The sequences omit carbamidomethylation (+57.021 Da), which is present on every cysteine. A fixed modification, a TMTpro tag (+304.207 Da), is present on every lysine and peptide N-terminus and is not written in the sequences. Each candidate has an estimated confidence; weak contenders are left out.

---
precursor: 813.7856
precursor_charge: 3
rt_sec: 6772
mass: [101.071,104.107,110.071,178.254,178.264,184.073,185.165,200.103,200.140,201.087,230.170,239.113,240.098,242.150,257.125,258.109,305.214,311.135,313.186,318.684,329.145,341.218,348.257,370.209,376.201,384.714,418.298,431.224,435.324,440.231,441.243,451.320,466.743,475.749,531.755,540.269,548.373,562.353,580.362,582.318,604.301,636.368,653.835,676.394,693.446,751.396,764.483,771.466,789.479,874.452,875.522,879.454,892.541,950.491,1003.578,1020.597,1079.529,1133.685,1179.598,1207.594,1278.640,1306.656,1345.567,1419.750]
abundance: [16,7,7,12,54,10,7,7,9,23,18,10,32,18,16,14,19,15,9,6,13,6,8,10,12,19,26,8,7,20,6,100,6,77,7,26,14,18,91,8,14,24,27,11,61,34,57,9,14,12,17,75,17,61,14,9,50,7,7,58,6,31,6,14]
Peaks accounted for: y1 +K 451.320; y2 +E 580.362; y3 +L 693.446; y4 +A 764.483; y5 +Q 892.541; y6 +Q 1020.597; y7 +L 1133.685; b1 +L 418.298; b2 +W[Dioxidation] 636.368; b3 +D 751.396; b4 +Q 879.454; b5 +A 950.491; b6 +E 1079.529; b7 +Q 1207.594; b8 +V 1306.656; b9 +L 1419.750; y2-18 562.353; y5-17 875.522; y6-17 1003.578; a7 1179.598; internal QA 200.103; internal AE 201.087; internal EQ-18 240.098; internal LQ 242.150; internal QQ 257.125; internal EQ 258.109; internal QAE-18 311.135; internal QAL 313.186; internal QAE 329.145; internal QVL 341.218; internal LQQ 370.209; internal LQQA 441.243; imm. Q 101.071; cleaved tag 305.214
Best candidate: LW[Dioxidation]DQAEQVLQQALEK [90%]
Modified residues: dioxidation on W2
Mass error: +1.9 ppm
Backbone bonds with an ion: 14 of 14
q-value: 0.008
Taxon: Mus musculus
Measured neutral mass: 2438.335 Da
Residues whose order the peaks leave open: none

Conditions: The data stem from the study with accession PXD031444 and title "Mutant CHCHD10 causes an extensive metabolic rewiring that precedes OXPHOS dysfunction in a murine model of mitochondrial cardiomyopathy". In terms of species, the sample is from Mus musculus. Recorded for this sample: material: heart. Protease used: trypsin. Instrument used: Orbitrap Fusion Lumos. Fragmentation used: HCD.